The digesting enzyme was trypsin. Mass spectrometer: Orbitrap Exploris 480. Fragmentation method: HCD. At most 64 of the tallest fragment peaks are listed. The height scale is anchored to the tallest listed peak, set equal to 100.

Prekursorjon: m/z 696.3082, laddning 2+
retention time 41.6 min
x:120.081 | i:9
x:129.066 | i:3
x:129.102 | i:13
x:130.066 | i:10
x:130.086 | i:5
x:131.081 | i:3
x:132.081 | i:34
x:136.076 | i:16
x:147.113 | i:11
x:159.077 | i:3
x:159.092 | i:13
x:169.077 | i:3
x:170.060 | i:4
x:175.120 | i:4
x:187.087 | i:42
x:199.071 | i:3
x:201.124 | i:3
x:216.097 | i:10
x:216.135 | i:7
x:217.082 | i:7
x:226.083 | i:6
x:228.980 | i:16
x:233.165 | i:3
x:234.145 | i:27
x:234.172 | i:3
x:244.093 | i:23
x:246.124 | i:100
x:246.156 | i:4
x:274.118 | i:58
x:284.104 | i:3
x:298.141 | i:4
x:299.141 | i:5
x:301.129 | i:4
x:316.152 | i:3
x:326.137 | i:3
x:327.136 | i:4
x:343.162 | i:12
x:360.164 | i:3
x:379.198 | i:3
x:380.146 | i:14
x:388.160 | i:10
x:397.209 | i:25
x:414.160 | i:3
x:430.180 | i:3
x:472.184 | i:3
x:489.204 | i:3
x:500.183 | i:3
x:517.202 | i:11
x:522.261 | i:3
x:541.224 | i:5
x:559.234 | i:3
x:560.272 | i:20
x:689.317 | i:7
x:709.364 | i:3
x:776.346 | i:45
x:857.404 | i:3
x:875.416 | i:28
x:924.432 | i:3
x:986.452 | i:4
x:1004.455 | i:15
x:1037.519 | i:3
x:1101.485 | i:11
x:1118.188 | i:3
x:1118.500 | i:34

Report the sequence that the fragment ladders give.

Converting the precursor at m/z 696.3082 (2+) to neutral mass gives 1390.602 Da.

y ions read from the C-terminal end; the starting point is water plus a proton (19.018):
y1 147.113: +128.095 = K
y2 234.145: +87.032 = S
y3 397.209: +163.064 = Y
y4 560.272: +163.063 = Y
y5 689.317: +129.045 = E
y6 776.346: +87.029 = S
y7 875.416: +99.070 = V
y8 1004.455: +129.039 = E
y9 1118.500: +114.045 = N
End of the y ladder to MH+: 273.11 = maybe C(+57.02) + L/I, or S + W; order not shown

The b series is read from the N-terminus and starts from a proton (1.007):
b2 274.118: +273.111 = maybe C(+57.02) + L/I, or S + W; order not shown
b3 388.160: +114.042 = N
b4 517.202: +129.042 = E

What the steps support is <273.111>NEVSEYYSK; they leave the rest open.

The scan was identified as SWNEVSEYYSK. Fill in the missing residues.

273.111 Da is SW, whose residues add up to 273.111.
Total: 1390.604 Da calculated, 1390.602 Da from the precursor.

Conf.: firm
What each peak is: 147.113 (y(1)), 234.145 (y(2)), 397.209 (y(3)), 560.272 (y(4)), 689.317 (y(5)), 776.346 (y(6)), 875.416 (y(7)), 1004.455 (y(8)), 1118.500 (y(9)), 274.118 (b(2)), 388.160 (b(3)), 517.202 (b(4)), 129.102 (y(1)-H2O), 130.086 (y(1)-NH3), 216.135 (y(2)-H2O), 379.198 (y(3)-H2O), 857.404 (y(7)-H2O), 986.452 (y(8)-H2O), 500.183 (b(4)-NH3), 246.124 (a(2)), 360.164 (a(3)), 199.071 (int(SE-H2O)), 216.097 (int(NE-CO)), 217.082 (int(SE)), 226.083 (int(NE-H2O)), 244.093 (int(NE)), 298.141 (int(EVS-H2O)), 299.141 (int(YY-CO)), 301.129 (int(WN)), 316.152 (int(EVS)), 327.136 (int(YY)), 343.162 (int(NEV)), 380.146 (int(SEY)), 136.076 (imm Y), 159.092 (imm W)